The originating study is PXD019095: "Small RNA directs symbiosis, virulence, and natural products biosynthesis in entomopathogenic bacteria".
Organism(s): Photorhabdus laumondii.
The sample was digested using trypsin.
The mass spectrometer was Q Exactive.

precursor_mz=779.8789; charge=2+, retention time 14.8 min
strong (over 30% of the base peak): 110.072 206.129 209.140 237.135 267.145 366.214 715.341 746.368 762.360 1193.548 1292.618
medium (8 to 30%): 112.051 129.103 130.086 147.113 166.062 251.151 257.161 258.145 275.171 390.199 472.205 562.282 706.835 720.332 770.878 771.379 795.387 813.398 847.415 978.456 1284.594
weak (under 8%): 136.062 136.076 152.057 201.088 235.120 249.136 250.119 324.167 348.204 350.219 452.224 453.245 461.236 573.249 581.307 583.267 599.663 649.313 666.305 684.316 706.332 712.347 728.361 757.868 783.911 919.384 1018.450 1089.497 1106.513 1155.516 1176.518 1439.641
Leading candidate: LH(+15.99)VSQMTPSTADQK
Match probability: 99%
Runners-up: none
PTMs: oxidation on H2
Calculated mass: 1557.7457 Da
Precursor mass error: -1.6 ppm
Cleavages seen: 12 of 13
From protein: Aminopeptidase N (pepN, A0A6L9JHA6)
Residues: 463-476
Neutral mass: 1557.743 Da
Order not fixed by the main ion series: L1-H2
Annotation: {"imm. H": 110.072, "y1-H2O": 129.103, "y1-NH3": 130.086, "y1": 147.113, "b2-H2O": 249.136, "y2-H2O": 257.161, "y2-NH3": 258.145, "b2": 267.145, "y2": 275.171, "b3-H2O": 348.204, "b3": 366.214, "y3": 390.199, "b4": 453.245, "y4": 461.236, "internal PSTAD": 472.205, "y5": 562.282, "b5": 581.307, "y6": 649.313, "b13++": 706.835, "b6": 712.347, "y7-H2O": 728.361, "y7": 746.368, "prec-H2O++": 770.878, "prec-NH3++": 771.379, "b7-H2O": 795.387, "b7": 813.398, "y8": 847.415, "y9": 978.456, "y10-NH3": 1089.497, "y10": 1106.513, "y11-NH3": 1176.518, "y11": 1193.548, "b12": 1284.594, "y12": 1292.618}